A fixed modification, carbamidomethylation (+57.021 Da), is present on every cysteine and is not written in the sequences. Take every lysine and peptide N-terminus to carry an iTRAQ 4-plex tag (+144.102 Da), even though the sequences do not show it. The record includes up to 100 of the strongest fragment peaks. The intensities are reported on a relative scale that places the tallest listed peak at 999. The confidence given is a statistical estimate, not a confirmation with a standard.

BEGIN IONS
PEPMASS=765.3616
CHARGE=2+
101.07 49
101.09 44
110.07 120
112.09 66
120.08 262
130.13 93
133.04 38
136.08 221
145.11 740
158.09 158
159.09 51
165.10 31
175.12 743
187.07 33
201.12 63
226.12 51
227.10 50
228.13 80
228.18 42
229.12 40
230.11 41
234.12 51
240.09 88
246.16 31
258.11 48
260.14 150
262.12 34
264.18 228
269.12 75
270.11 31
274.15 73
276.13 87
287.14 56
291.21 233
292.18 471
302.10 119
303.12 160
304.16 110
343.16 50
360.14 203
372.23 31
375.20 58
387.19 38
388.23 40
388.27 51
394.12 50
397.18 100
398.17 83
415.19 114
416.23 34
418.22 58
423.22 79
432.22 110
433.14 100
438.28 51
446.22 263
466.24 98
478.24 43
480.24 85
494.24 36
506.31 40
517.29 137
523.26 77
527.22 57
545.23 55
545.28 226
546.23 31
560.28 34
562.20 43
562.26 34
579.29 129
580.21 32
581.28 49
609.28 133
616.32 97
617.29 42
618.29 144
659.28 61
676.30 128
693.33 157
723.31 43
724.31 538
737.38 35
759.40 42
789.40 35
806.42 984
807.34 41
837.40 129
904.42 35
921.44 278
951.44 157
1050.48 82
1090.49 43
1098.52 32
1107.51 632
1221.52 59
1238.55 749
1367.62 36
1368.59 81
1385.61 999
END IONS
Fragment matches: 175.12 (y1 +R); 304.16 (y2 +E); 432.22 (y3 +Q); 579.29 (y4 +F); 693.33 (y5 +N); 806.42 (y6 +L); 921.44 (y7 +D); 1050.48 (y8 +E); 1107.51 (y9 +G); 1238.55 (y10 +M); 292.18 (b1 +F); 423.22 (b2 +M); 480.24 (b3 +G); 609.28 (b4 +E); 724.31 (b5 +D); 837.40 (b6 +L); 951.44 (b7 +N); 158.09 (y1-NH3); 287.14 (y2-NH3); 415.19 (y3-NH3); 562.26 (y4-NH3); 676.30 (y5-NH3); 904.42 (y7-NH3); 1090.49 (y9-NH3); 1221.52 (y10-NH3); 264.18 (a1); 581.28 (a4); 187.07 (int(GE)); 201.12 (int(DL-CO)); 228.13 (int(LN)); 229.12 (int(DL)); 230.11 (int(QE-CO)); 234.12 (int(NF-CO)); 258.11 (int(QE)); 262.12 (int(NF)); 276.13 (int(FQ)); 302.10 (int(GED)); 343.16 (int(DLN)); 375.20 (int(LNF)); 433.14 (int(MGED)); 101.07 (imm. Q); 112.09 (imm. R-NH3); 120.08 (imm. F); 145.11 (cleaved tag)
Hits:
1. FMGEDLNFQER [very high, 99%]
Mods: only the fixed ones
Monoisotopic mass: 1528.7102 Da
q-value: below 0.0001
Protein: RIB43A-like with coiled-coils protein 2 (Ribc2, Q9D4Q1)
Taxon: Mus musculus
Precursor neutral mass: 1528.709 Da
Stretches of unproven order: none

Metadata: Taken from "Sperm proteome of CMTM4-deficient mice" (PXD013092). Sample source (organism): Mus musculus. Experimental condition: material: sperm; itraq mix: Cmtm4 knockout and wild type. Peptides were produced with trypsin as the protease. The measurements were made on Q Exactive.